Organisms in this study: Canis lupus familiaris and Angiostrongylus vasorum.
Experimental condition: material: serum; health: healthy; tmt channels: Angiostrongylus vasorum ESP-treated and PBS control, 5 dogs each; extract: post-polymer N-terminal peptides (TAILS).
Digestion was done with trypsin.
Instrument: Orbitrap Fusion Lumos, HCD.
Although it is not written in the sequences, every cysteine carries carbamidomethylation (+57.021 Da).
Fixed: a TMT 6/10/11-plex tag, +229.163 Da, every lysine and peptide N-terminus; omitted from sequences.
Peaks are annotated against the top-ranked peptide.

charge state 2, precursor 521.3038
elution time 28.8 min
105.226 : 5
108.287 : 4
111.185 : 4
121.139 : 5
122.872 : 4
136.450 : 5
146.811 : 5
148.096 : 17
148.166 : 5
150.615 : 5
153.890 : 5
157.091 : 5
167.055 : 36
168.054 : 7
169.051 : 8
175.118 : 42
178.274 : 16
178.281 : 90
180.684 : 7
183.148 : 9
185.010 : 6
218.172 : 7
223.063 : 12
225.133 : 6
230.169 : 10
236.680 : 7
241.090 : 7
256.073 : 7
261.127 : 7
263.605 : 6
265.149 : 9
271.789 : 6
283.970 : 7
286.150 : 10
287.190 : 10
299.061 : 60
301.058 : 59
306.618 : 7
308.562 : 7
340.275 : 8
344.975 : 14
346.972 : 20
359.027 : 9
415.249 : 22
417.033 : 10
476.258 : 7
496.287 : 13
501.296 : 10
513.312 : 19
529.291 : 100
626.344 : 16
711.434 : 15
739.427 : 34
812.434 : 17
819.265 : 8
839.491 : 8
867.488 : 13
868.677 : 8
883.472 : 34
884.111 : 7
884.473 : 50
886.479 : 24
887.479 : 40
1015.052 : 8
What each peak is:
529.29,b3
175.12,y1
739.43,b5
415.25,b2
513.31,y4
626.34,b4
711.43,a5
496.29,y4-NH3
867.49,b6
230.17,whole tag
286.15,y2-NH3
501.30,a3
287.19,b1
839.49,a6
Rank 1: GQNPIQR (prob. 98%)
Chemical formula: C41[13C]4H77N14[15N]O13 | Error: +0.1 ppm | Backbone bonds with an ion: 6 of 6 | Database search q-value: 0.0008 | Precursor neutral mass: 1040.593 Da | Specificity: one end was not made by the enzyme | Residues whose order the peaks leave open: none